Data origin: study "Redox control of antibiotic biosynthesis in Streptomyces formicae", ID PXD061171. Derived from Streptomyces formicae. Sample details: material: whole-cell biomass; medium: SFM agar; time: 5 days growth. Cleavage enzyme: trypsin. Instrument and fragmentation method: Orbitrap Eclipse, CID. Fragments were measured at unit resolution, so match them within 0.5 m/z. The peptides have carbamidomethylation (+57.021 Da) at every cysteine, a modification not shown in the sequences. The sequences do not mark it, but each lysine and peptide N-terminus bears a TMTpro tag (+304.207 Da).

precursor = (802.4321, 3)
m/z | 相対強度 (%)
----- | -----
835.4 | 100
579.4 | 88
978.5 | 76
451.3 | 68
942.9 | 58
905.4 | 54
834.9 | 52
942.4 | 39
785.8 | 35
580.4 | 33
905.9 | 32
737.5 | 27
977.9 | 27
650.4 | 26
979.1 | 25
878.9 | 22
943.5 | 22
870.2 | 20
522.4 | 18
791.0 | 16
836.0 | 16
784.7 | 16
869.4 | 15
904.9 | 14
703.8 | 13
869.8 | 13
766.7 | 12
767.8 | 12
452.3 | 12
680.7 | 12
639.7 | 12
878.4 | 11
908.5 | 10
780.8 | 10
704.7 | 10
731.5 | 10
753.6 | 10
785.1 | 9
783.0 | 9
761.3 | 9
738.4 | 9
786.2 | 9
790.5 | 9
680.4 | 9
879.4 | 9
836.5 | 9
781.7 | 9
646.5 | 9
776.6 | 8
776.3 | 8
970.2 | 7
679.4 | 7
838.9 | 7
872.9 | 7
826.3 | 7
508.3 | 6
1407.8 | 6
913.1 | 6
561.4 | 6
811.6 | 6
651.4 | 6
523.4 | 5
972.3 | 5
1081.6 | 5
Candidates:
  NAGVGSSITDAEYVSAGAK, probability 99%
Modifications: only the fixed ones
Chemical formula: C91[13C]14H171N23[15N]4O36
Calculated mass: 2404.2731 Da
Mass error: +0.6 ppm
Explained intensity: 45%
Bonds covered: 10 of 18
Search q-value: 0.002
Protein match: Alanine dehydrogenase (KY5_1673c, A0A291Q4N1)
Neutral mass: 2404.274 Da
Assignments:
451.3,y(1)
522.4,y(2)
579.4,y(3)
650.4,y(4)
737.5,y(5)
836.5,y(6)
646.5,b(4)
790.5,b(6)
639.7,b(11)++
703.8,b(12)++
785.8,b(13)++
834.9,b(14)++
878.9,b(15)++
942.9,b(17)++
977.9,b(18)++
561.4,y(3)-H2O
776.6,b(13)-H2O++
869.4,b(15)-H2O++
452.3,y(1) iso1
523.4,y(2) iso1
580.4,y(3) iso1
651.4,y(4) iso1
738.4,y(5) iso1